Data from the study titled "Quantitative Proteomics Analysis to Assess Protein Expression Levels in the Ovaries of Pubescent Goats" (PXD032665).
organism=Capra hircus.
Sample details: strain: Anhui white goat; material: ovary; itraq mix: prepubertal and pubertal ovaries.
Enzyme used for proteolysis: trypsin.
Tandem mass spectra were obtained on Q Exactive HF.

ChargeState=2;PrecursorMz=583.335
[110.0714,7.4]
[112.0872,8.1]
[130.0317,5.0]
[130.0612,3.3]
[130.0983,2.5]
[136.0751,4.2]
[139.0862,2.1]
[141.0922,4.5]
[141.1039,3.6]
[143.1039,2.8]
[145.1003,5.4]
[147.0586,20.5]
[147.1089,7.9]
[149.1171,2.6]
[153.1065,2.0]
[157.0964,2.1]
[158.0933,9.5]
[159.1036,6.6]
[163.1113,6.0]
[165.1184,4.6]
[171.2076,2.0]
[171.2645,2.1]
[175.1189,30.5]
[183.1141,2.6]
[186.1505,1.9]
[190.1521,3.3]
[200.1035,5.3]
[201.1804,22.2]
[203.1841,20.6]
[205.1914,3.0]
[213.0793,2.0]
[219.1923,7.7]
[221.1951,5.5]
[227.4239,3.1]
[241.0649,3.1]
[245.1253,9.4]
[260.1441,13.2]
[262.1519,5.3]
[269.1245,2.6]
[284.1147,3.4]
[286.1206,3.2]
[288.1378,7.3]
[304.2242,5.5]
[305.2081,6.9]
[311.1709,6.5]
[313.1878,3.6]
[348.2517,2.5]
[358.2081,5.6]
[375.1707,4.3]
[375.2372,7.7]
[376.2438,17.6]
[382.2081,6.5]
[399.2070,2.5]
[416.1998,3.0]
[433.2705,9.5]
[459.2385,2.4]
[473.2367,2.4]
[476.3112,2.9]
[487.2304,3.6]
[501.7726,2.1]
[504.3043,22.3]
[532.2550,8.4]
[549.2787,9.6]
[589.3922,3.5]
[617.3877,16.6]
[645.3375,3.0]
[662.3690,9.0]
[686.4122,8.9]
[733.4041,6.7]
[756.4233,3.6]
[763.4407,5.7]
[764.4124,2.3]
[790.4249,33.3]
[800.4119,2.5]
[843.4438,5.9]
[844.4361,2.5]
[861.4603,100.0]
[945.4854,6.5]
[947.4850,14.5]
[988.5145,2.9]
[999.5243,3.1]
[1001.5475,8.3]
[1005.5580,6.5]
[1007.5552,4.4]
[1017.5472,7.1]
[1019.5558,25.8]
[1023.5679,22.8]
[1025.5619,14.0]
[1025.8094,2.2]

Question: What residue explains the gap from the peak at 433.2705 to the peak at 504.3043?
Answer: gap=71.0338; residue=alanine (A); residue mass=71.0371

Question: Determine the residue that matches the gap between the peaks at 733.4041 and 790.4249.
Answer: The residue mass of glycine (G) is 57.0215, which matches the gap of 57.0208.

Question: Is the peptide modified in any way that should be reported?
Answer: Yes, this peptide has an iTRAQ 8-plex tag on the N-terminus and propionamide on C5.

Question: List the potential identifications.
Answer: {"[+304.2054]-AGALC[+71.0371]LSR": "90%"}

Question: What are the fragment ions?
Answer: y7 (790.4249) | y1 (175.1189) | b3 (504.3043) | b1 (376.2438) | b4 (617.3877) | y4 (549.2787) | y1-NH3 (158.0933) | b2 (433.2705) | y2-NH3 (245.1253) | y5 (662.3690) | y4-NH3 (532.2550) | Imm-R-NH3 (112.0872) | y3 (375.2372) | y6 (733.4041) | y3-NH3 (358.2081) | y2 (262.1519) | internal C[+71.0371]LS (375.1707) | y5-NH3 (645.3375) | a3 (476.3112) | a1 (348.2517)

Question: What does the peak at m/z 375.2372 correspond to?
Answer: m/z 375.2372, ion y3, the last 3 residues (LSR), charge 1+.